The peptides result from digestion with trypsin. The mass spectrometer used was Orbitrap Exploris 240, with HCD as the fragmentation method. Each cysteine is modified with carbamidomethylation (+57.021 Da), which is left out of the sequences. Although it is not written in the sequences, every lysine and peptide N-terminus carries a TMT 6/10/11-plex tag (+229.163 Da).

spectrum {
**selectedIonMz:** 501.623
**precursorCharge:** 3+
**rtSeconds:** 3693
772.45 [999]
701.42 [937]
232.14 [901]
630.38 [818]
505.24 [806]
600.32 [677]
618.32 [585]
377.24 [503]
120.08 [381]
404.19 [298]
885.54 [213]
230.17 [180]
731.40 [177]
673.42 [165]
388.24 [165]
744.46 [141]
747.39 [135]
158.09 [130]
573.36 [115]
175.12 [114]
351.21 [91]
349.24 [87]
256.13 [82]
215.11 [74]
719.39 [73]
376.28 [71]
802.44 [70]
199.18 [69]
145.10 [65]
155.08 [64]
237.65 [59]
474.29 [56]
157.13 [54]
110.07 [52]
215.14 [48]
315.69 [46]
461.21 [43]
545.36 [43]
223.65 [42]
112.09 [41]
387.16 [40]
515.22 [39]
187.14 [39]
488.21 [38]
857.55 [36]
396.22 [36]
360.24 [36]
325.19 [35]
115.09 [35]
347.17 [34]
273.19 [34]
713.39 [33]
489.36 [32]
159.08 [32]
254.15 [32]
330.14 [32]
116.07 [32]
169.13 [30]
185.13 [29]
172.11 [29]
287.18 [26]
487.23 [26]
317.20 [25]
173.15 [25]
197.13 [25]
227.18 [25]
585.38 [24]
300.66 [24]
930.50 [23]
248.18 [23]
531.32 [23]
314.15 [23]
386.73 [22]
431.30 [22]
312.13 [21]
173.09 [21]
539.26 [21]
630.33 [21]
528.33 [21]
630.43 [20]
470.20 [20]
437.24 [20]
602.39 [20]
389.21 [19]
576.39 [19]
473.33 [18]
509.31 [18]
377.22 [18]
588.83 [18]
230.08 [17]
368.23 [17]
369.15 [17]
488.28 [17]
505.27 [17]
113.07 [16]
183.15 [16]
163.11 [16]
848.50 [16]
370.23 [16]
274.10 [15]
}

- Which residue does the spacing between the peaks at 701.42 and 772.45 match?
  Measured gap 71.03 versus residue mass 71.04: a match to alanine (A).

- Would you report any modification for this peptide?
  No reportable modification.

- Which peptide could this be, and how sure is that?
  FPVGAALLTGDGR (prob. 99%)

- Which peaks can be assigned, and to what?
  112.09 R-NH3 immonium, 120.08 F immonium, 157.13 internal AL-CO, 158.09 y1-NH3, 159.08 internal TG, 169.13 internal PV-CO, 175.12 y1, 185.13 internal AL, 187.14 internal LT-CO, 197.13 internal PV, 199.18 internal LL-CO, 215.11 y2-NH3, 215.14 internal LT, 227.18 internal LL, 230.08 internal GDG, 230.17 tag ion, 232.14 y2, 254.15 internal PVG, 274.10 internal TGD, 300.66 y6-H2O++, 325.19 internal PVGA, 330.14 y3-NH3, 347.17 y3, 349.24 a1, 377.24 b1, 387.16 y4-NH3, 396.22 internal PVGAA, 404.19 y4, 474.29 b2, 487.23 y5-H2O, 488.21 y5-NH3, 505.24 y5, 509.31 internal PVGAAL, 545.36 a3, 573.36 b3, 602.39 a4, 618.32 y6, 630.38 b4, 673.42 a5, 701.42 b5, 713.39 y7-H2O, 731.40 y7, 744.46 a6, 772.45 b6, 802.44 y8, 857.55 a7, 885.54 b7, 930.50 y10

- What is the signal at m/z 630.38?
  The peak at m/z 630.38 is b4: the first 4 residues (FPVG), charge 1+.

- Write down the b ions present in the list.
  b1, b2, b3, b4, b5, b6 and b7.